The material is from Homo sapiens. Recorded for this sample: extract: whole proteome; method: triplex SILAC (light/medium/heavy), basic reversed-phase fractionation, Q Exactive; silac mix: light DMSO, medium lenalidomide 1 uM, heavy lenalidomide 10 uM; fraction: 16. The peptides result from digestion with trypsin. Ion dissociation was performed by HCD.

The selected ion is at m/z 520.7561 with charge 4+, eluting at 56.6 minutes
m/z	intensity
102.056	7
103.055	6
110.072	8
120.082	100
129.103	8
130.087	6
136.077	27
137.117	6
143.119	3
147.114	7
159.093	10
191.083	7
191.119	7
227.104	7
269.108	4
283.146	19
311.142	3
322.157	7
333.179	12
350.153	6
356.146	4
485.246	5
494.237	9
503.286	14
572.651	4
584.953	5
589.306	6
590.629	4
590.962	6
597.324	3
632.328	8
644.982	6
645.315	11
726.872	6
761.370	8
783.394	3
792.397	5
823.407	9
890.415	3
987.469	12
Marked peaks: Imm-E = 102.06, Imm-H = 110.07, Imm-F = 120.08, y1-H2O = 129.10, y1-NH3 = 130.09, Imm-Y = 136.08, y1 = 147.11, Imm-W = 159.09, int PE = 227.10, int MH = 269.11, a2 = 283.15, b2 = 311.14, int YW-CO = 322.16, y3 = 333.18, int YW = 350.15, int PEE = 356.15, y9(2+) = 494.24, y5 = 503.29, y15(3+) = 590.63, y15(3+) M+1 = 590.96, y6 = 632.33, y16(3+) = 644.98, y16(3+) M+1 = 645.32, y13(2+) = 726.87, y7 = 761.37, y14-H2O(2+) = 783.39, y14(2+) = 792.40, y8 = 890.42, y9 = 987.47
Best match: FYWMHSKLPEEEGLGEK
Confidence: near certain, 99%
Mods: none
Elemental formula: C96H138N22O28S
Precursor error: +8.7 ppm
Bonds covered: 11 of 16
Protein: Snurportin-1 (SNUPN, O95149)
Residues: 205-221
Species: Homo sapiens
Order not shown by the fragments: H5-L8, G13-L14, G15-E16